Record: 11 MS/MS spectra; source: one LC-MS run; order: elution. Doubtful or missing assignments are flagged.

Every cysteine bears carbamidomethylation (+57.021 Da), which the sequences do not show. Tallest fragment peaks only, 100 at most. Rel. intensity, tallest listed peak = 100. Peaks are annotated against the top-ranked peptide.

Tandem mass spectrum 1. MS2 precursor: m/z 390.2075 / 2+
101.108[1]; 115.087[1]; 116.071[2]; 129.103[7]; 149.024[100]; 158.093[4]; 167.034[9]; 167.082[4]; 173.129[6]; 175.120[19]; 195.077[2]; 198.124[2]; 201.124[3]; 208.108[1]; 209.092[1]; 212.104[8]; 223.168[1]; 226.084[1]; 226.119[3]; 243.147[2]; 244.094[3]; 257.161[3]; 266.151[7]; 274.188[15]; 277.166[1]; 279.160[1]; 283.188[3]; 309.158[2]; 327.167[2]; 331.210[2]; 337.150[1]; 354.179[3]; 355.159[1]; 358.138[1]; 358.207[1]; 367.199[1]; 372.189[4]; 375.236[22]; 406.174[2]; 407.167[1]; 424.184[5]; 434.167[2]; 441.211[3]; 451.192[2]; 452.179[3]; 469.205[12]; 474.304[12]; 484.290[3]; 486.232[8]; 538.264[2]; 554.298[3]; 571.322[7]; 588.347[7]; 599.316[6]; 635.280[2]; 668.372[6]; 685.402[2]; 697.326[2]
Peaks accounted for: no ion series assigned
Match: unassigned
Several fragments fit a peptide of similar m/z: KNENPNVTVR, charge 3, m/z 390.88; its peaks: y1 175.12, b2 243.15, y2 274.19, b3 372.19, y3 375.24, y4 474.30, b4 486.23, y5 588.35, y6 685.40, b6 697.33

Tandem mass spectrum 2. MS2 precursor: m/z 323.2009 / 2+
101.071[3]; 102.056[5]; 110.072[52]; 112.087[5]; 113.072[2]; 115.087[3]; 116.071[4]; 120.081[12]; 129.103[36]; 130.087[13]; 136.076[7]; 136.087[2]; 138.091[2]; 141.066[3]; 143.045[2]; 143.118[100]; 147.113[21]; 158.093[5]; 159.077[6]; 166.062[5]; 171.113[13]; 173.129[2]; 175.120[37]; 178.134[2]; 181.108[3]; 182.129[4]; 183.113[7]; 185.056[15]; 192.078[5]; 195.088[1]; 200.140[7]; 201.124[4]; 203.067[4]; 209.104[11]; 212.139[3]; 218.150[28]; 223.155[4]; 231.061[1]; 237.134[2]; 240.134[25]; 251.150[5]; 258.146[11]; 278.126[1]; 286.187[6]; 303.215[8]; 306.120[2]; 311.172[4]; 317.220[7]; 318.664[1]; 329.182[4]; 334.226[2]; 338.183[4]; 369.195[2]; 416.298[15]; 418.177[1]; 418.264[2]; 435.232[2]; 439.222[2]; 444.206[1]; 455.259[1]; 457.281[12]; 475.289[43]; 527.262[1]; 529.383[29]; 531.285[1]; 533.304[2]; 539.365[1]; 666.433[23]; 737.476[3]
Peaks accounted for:
  147.11 y1 +K
  218.15 y2 +A
  317.22 y3 +V
  418.26 y4 +T
  475.29 y5 +G
  171.11 b2 +GL
  329.18 b4 +GT
  129.10 y1-H2O
  130.09 y1-NH3
  201.12 y2-NH3
  457.28 y5-H2O
  311.17 b4-H2O
  143.12 a2
  200.14 a3
  240.13 GTV-H2O internal
  258.15 GTV internal
Match: GLGTVAK (confidence 90%)
Matched intensity: 50% | Bond coverage: 5 of 6 | Protein: Ig-like domain-containing protein (HMPREF9195_01375, A0AA87TGB8) | Residues the ladder does not order: G1-L2

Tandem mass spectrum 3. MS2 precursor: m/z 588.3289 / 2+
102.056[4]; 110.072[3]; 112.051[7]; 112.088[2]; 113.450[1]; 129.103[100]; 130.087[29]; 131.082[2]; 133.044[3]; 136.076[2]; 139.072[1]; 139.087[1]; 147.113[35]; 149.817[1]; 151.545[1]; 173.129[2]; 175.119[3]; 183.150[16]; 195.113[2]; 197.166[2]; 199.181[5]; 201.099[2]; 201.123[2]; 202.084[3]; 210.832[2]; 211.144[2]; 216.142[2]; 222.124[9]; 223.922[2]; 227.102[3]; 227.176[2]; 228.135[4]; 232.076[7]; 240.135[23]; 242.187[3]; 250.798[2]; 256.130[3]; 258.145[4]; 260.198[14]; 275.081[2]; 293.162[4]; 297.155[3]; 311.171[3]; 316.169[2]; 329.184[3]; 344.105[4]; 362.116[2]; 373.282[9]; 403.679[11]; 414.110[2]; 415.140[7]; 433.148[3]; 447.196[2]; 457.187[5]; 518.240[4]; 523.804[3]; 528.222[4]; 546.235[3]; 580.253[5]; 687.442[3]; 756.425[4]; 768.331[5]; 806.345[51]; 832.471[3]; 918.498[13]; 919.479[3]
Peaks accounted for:
  147.11 y1 +K
  260.20 y2 +I
  373.28 y3 +L
  687.44 y6 +NSI
  918.50 y8 +AC
  523.80 y9²⁺ +K
  258.15 b2 +EK
  329.18 b3 +A
  129.10 y1-H2O
  130.09 y1-NH3
  242.19 y2-H2O
  240.14 b2-H2O
  311.17 b3-H2O
  102.06 a1
  344.11 CNS-H2O internal
  362.12 CNS internal
  433.15 ACNS internal
  133.04 C(cam) immonium
Match: EKACNSILIK (confidence 95%)
Matched intensity: 54% | Bond coverage: 7 of 9 | Protein: Enolase (eno, A0AA87NK67) | Residues the ladder does not order: N5-I7

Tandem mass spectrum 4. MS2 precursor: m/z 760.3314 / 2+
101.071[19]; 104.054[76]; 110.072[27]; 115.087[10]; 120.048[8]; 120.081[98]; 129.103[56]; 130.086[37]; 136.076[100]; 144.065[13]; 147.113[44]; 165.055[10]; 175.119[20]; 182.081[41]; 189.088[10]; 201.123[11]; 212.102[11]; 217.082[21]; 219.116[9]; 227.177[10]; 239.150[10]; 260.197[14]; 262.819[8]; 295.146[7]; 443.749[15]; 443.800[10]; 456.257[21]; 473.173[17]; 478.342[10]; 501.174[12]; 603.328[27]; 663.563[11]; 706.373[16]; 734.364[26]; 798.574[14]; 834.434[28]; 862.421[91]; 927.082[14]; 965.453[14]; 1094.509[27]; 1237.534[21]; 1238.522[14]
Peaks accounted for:
  182.08 y1 +Y
  456.26 b4
  603.33 b5 +F
  734.36 b6 +M
  862.42 b7 +Q
  1237.53 b10 +MED
  239.15 b2-NH3
  706.37 a6
  834.43 a7
  189.09 DT-CO internal
  217.08 DT internal
  101.07 Q immonium
  104.05 M immonium
  120.08 F immonium
  136.08 Y immonium
Match: VRAEFMQMEDTY (confidence 80%)

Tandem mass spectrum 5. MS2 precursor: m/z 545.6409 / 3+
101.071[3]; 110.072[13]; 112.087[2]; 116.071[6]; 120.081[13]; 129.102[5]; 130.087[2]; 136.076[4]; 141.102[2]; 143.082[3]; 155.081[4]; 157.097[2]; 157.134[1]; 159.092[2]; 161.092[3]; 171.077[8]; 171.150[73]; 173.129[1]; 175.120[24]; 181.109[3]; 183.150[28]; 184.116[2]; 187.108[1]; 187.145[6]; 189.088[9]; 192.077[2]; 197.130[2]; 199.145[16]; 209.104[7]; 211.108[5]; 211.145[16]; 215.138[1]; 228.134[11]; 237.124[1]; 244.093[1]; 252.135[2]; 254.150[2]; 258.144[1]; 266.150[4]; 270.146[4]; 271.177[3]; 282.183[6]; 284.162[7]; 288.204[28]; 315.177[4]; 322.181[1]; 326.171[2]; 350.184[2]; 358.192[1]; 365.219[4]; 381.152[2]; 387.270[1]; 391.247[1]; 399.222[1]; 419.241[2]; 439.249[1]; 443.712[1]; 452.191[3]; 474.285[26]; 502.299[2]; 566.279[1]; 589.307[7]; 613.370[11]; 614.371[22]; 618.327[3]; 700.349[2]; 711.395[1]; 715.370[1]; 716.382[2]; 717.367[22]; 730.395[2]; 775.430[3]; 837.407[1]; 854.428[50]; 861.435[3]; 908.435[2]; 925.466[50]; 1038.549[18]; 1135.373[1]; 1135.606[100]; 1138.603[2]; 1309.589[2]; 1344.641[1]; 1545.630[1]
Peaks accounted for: no ion series assigned
Match: no confident match

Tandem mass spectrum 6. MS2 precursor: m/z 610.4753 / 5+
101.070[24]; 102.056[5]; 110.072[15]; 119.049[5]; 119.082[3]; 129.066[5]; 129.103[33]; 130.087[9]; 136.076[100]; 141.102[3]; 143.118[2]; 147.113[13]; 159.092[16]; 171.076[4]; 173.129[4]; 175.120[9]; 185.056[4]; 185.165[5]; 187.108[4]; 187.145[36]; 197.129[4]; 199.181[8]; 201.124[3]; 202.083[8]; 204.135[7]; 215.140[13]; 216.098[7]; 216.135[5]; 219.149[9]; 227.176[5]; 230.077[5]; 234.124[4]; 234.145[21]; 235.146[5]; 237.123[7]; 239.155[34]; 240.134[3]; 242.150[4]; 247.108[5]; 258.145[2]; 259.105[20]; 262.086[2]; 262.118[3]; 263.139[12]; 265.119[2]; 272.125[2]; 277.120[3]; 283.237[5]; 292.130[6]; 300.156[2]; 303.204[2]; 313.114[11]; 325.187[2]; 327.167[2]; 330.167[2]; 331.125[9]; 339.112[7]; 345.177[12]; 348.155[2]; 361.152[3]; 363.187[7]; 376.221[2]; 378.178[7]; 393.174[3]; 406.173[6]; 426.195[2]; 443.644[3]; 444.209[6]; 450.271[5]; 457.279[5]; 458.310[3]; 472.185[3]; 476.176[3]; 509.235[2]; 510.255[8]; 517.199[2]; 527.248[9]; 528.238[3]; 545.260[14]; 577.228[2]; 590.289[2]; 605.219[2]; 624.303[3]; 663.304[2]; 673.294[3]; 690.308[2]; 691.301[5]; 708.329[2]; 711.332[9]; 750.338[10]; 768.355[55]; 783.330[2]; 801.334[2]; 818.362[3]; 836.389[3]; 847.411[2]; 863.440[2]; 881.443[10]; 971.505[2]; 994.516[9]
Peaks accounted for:
  147.11 y1 +K
  690.31 y6
  818.36 y7 +Q
  129.10 b2²⁺ +KK
  881.44 b7
  130.09 y1-NH3
  258.15 y2-H2O
  801.33 y7-NH3
  863.44 b7-H2O
  102.06 E immonium
  110.07 H immonium
  136.08 Y immonium
  159.09 W immonium
Match: KKDGEWHYLEHMDPSFTEQSPDDEK (confidence 30%)
Apparently also in the isolation window: TLDNTYQLIGSNFESK, charge 3, m/z 610.64; its peaks: b2 215.14, b5 545.26, y5 624.30, b6 708.33, b7 836.39

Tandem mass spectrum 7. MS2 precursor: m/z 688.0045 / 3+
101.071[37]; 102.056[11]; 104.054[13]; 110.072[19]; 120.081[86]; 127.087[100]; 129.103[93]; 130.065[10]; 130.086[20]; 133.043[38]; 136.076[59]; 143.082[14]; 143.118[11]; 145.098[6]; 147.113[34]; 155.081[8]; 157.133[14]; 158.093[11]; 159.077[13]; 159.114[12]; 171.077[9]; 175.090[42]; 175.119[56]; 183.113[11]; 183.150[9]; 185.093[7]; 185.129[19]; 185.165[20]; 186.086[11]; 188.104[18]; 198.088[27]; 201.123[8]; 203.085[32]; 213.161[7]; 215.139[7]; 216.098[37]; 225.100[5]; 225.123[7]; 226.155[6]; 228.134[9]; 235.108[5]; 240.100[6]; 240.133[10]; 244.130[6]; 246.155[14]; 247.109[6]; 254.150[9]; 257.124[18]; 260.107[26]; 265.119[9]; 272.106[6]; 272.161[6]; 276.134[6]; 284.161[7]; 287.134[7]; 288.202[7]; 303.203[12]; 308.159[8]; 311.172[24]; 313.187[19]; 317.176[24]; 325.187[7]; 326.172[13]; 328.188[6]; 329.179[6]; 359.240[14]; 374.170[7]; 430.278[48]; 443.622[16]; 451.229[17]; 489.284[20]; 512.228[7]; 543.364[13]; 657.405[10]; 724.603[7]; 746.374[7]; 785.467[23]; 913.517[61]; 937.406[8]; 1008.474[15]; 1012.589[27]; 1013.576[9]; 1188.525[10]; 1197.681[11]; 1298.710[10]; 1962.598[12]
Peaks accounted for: no ion series assigned
Match: unidentified
Several fragments fit a peptide of similar m/z: NTIASLYTGQVQQNIALAR, charge 3, m/z 687.71; its peaks: y1 175.12, b2 216.10, y2 246.16, b3 329.18, y3 359.24, y4 430.28, y5 543.36, y6 657.41, y7 785.47, y8 913.52, y9 1012.59, y12 1298.71

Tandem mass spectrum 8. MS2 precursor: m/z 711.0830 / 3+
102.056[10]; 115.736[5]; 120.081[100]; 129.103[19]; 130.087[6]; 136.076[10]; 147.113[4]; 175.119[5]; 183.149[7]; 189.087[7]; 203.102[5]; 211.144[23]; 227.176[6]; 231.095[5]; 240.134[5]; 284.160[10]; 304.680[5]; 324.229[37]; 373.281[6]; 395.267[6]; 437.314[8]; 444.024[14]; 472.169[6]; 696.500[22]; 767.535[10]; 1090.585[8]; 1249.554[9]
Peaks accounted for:
  147.11 y1 +K
  373.28 y3 +II
  696.50 y6 +PLL
  767.54 y7 +A
  189.09 b2 +ST
  129.10 y1-H2O
  130.09 y1-NH3
  284.16 b3-H2O
  183.15 PL-CO internal
  203.10 TT internal
  211.14 PL internal
  227.18 LL internal
  231.10 TE internal
  324.23 PLL internal
  395.27 APLL internal
  437.31 PLLI internal
  102.06 E immonium
  120.08 F immonium
Match: STLEKDITTEFVAPLLIIK (confidence 90%)
Matched intensity: 82% | Bond coverage: 5 of 18 | Protein: HD domain-containing protein (HMPREF9195_01765, A0AA87NPN7) | Residues the ladder does not order: S1-T2, L3-V12, P14-L16

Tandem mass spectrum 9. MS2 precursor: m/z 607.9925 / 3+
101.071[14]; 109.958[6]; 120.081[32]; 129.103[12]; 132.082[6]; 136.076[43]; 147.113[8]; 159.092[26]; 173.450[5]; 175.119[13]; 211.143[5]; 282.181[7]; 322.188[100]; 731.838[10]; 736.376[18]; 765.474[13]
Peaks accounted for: no ion series assigned
Match: no reliable match

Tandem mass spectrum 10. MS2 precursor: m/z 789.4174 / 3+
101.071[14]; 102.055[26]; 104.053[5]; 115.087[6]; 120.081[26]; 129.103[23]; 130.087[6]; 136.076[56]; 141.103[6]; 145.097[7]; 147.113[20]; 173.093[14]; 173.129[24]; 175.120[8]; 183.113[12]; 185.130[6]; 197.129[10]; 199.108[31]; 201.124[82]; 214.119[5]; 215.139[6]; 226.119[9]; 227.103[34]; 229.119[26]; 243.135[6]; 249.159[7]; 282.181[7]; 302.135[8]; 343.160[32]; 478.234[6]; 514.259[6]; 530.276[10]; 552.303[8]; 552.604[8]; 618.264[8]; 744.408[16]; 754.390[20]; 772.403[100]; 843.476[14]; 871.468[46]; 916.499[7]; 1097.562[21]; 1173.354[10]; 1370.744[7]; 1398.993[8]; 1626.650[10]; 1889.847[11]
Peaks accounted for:
  147.11 y1 +K
  552.30 y4 +ELY
  530.28 b4
  772.40 b6 +LE
  871.47 b7 +V
  1097.56 b9 +PE
  129.10 y1-H2O
  130.09 y1-NH3
  754.39 b6-H2O
  744.41 a6
  843.48 a7
  197.13 VP internal
  199.11 PE-CO internal
  201.12 EV-CO internal
  215.14 EL-CO internal
  227.10 PE internal
  229.12 EV internal
  243.14 EL internal
  343.16 DNI internal
  102.06 E immonium
  104.05 M immonium
  136.08 Y immonium
Match: RLMELEVPEIYDNIVELYK (confidence 90%)
Matched intensity: 71% | Bond coverage: 6 of 18 | Protein: Transcription termination/antitermination protein NusA (nusA, A0AA87TFX8) | Residues the ladder does not order: R1-E4, L5-E6, P8-E9, I10-V15, E16-Y18

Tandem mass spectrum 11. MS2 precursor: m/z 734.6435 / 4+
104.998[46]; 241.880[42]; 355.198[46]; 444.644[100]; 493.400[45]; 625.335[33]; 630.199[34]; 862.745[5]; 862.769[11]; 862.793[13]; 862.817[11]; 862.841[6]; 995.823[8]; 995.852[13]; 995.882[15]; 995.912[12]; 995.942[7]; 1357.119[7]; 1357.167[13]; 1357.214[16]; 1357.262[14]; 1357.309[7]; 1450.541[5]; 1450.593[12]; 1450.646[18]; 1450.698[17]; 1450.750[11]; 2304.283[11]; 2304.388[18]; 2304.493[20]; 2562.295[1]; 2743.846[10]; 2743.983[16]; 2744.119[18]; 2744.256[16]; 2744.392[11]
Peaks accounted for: no ion series assigned
Match: unassigned

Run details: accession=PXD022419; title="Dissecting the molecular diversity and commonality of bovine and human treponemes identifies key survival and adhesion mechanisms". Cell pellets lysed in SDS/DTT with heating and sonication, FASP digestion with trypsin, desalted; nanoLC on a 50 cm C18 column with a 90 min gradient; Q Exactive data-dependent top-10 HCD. The sample: material: cell pellet. Protease used: trypsin. Instrument used: Q Exactive.